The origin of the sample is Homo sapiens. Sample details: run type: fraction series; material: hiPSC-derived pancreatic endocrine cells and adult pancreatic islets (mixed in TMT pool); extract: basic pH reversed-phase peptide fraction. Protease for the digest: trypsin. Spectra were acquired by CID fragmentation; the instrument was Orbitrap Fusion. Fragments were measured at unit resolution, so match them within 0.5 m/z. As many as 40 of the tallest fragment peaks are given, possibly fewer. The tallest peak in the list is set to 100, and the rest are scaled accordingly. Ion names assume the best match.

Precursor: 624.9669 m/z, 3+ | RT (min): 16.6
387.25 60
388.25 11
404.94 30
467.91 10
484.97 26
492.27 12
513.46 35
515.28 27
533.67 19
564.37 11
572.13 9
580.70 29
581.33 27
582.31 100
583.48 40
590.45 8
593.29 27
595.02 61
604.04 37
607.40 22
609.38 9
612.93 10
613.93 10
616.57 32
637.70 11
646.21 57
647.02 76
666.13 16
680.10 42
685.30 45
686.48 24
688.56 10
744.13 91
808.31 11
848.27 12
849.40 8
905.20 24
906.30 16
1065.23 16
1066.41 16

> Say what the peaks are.
387.25 -> y3 | 515.28 -> y4 | 685.30 -> y6 | 848.27 -> y7 | 533.67 -> y9++ | 646.21 -> y11++ | 582.31 -> b3 | 808.31 -> b5 | 404.94 -> b5++ | 484.97 -> b6++ | 513.46 -> b7++ | 595.02 -> b8++ | 680.10 -> b10++ | 744.13 -> b11++ | 564.37 -> b3-H2O | 388.25 -> y3 isotope | 583.48 -> b3 isotope | 686.48 -> y6 isotope | 849.40 -> y7 isotope

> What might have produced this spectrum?
1. [+229.1629]-HSQPEC[+57.0215]GYGLQPDR, 99%

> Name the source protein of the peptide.
Glycerophosphocholine phosphodiesterase GPCPD1 (GPCPD1, Q9NPB8), residues 200 to 213.

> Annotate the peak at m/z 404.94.
Peak m/z 404.94 -> b5++: the first 5 residues (HSQPE), charge 2+.